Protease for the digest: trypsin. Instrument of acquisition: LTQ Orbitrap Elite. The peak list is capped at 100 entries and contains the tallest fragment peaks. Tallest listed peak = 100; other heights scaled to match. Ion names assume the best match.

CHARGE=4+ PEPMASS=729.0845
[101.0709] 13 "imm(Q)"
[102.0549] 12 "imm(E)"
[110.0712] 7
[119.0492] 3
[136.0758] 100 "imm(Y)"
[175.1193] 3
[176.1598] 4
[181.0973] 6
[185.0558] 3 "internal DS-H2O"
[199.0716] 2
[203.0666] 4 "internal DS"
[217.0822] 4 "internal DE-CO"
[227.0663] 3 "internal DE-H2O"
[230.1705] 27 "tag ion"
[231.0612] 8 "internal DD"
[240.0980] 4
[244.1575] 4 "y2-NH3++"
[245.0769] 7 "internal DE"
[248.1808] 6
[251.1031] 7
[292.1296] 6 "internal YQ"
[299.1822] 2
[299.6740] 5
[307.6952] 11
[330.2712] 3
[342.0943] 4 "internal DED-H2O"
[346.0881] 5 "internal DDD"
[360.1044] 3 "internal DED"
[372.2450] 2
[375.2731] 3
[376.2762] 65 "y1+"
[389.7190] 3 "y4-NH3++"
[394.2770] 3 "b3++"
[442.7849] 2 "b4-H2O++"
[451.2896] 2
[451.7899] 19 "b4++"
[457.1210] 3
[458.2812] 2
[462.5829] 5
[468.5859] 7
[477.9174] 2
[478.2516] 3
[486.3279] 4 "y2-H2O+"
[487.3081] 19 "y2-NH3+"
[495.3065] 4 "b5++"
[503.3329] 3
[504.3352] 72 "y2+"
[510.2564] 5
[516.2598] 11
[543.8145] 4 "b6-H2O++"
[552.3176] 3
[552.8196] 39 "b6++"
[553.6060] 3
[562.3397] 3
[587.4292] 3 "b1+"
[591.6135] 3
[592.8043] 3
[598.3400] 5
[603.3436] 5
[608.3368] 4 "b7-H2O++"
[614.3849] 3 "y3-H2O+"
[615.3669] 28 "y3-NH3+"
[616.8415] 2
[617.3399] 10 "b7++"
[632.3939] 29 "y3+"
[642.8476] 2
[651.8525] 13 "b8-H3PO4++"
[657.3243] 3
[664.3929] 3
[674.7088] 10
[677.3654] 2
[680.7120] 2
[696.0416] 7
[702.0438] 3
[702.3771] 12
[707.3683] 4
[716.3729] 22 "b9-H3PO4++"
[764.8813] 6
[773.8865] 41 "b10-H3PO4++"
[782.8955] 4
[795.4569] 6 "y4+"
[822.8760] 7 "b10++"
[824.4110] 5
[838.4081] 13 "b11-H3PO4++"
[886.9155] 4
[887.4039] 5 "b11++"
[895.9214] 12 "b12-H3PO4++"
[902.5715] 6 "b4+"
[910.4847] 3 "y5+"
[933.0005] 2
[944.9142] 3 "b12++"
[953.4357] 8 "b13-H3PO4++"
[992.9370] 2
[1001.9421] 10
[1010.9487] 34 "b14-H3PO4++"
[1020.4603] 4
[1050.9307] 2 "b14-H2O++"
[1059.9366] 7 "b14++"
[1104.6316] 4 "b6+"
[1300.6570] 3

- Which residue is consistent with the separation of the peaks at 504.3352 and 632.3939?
  The step is 128.0587; glutamine (Q) has residue mass 128.0586 and matches it.

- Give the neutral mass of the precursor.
  2912.309 Da, found by subtracting 1.00728 from the m/z and multiplying the difference by 4.

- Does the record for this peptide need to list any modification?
  Yes, it has a TMT 6/10/11-plex tag on the N-terminus, a TMT 6/10/11-plex tag on K1, phosphorylation on S8 and a TMT 6/10/11-plex tag on K18.

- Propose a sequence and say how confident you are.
    (tmt)-K(tmt)SLDSDES(ph)EDEDDDYQQK(tmt) [85%]
  (tmt)-K(tmt)SLDS(ph)DESEDEDDDYQQK(tmt) [15%]

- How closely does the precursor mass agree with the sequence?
  The m/z calculates to 729.0837, so the error is +1.1 ppm.